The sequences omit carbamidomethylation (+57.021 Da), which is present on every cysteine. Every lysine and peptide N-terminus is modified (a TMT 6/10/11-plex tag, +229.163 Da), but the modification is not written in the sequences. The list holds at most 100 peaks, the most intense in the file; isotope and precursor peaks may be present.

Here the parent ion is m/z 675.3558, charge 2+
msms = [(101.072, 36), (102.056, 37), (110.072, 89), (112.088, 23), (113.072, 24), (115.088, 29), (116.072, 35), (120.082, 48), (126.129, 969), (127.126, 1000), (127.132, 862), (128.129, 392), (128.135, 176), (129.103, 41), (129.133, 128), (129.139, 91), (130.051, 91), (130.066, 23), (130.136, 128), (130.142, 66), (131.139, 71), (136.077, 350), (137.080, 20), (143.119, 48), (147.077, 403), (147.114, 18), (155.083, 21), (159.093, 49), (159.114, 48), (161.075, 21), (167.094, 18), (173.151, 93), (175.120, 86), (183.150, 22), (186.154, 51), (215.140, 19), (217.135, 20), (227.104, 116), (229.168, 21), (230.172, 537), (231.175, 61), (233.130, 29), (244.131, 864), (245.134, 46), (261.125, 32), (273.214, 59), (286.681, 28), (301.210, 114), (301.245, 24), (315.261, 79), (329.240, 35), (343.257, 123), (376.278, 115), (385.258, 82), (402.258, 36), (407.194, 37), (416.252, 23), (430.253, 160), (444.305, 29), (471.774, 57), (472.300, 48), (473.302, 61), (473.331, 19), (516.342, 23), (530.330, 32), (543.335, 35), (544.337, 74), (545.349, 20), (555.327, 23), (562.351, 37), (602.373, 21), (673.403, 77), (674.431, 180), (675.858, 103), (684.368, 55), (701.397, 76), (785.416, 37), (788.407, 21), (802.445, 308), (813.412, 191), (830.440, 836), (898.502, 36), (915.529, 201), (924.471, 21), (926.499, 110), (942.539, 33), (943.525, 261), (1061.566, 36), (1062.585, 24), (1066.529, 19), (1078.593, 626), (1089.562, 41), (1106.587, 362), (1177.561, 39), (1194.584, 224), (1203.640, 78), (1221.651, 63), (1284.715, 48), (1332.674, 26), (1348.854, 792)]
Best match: WREEIYPQ (confidence 0.99)
Explained intensity: 72% | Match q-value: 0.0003 | From protein: Intracellular poly(3-hydroxybutyrate) depolymerase (phaZ1, Q0KCI0) | Protein positions: 397-404 | Protein's organism: Cupriavidus necator | Observed mass: 1348.697 Da | Order not shown by the fragments: R2-E3
Peak assignments: 101.072 -> imm(Q), 102.056 -> imm(E), 112.088 -> imm(R-NH3), 126.129 -> tag reporter, 127.126 -> tag reporter, 127.132 -> tag reporter, 128.129 -> tag reporter, 128.135 -> tag reporter, 129.133 -> tag reporter, 129.139 -> tag reporter, 130.136 -> tag reporter, 130.142 -> tag reporter, 131.139 -> tag reporter, 136.077 -> imm(Y), 137.080 -> imm(Y) M+1, 147.077 -> y1, 159.093 -> imm(W), 227.104 -> y2-NH3, 230.172 -> whole tag, 231.175 -> whole tag M+1, 233.130 -> internal YP-CO, 244.131 -> y2, 245.134 -> y2 M+1, 261.125 -> internal YP, 407.194 -> y3, 416.252 -> b1, 555.327 -> b2-NH3, 673.403 -> a3, 684.368 -> b3-NH3, 701.397 -> b3, 802.445 -> a4, 813.412 -> b4-NH3, 830.440 -> b4, 915.529 -> a5, 926.499 -> b5-NH3, 943.525 -> b5, 1078.593 -> a6, 1089.562 -> b6-NH3, 1106.587 -> b6, 1203.640 -> b7

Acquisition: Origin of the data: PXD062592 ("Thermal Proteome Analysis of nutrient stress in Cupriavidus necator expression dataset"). Source organism: Cupriavidus necator H16. Conditions of this sample: strain: H16; material: cells. Digested with trypsin. MS/MS acquired on Q Exactive. Multiply charged fragments may be listed at their singly charged m/z, since the data were charge-deconvoluted.